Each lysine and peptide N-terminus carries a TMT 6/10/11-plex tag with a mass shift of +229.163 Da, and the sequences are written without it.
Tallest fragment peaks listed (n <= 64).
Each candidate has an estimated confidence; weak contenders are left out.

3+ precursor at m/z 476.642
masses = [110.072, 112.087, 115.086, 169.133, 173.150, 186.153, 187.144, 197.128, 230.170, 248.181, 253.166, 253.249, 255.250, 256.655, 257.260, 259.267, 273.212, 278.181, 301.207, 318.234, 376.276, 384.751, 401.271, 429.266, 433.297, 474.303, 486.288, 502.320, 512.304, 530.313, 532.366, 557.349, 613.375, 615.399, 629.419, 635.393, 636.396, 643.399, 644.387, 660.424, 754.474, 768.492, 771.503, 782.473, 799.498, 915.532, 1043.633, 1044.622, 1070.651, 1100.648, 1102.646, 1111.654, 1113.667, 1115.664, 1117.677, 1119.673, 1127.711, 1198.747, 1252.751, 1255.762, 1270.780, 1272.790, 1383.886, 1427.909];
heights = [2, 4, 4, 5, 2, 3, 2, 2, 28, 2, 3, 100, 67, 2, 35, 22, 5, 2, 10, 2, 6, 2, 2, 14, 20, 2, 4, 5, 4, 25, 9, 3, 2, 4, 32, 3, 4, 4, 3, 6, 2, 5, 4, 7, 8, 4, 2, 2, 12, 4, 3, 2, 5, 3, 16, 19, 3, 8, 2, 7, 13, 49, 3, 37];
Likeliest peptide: AQTIRPVGK
Est. probability: 99%
Elemental formula: C58[13C]8H116N16[15N]2O16
Monoisotopic mass: 1426.9026 Da
Cleavages seen: 8 of 8
Precursor neutral mass: 1426.904 Da
Annotation: 376.276 y1; 433.297 y2; 532.366 y3; 629.419 y4; 1127.711 y8; 301.207 b1; 429.266 b2; 530.313 b3; 643.399 b4; 799.498 b5; 768.492 y5-NH3; 384.751 y5-NH3^2; 512.304 b3-H2O; 782.473 b5-NH3; 273.212 a1; 401.271 a2; 502.320 a3; 615.399 a4; 771.503 a5; 1427.909 precursor; 112.087 R-NH3 immonium; 230.170 whole tag

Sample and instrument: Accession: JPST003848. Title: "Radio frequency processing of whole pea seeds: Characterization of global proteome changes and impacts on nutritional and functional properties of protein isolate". The sample derives from Lathyrus oleraceus subsp. oleraceus. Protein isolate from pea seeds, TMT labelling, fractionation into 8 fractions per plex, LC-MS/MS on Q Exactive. Sample conditions: material: seed protein isolate. The digesting enzyme was trypsin. The instrument used was Q Exactive.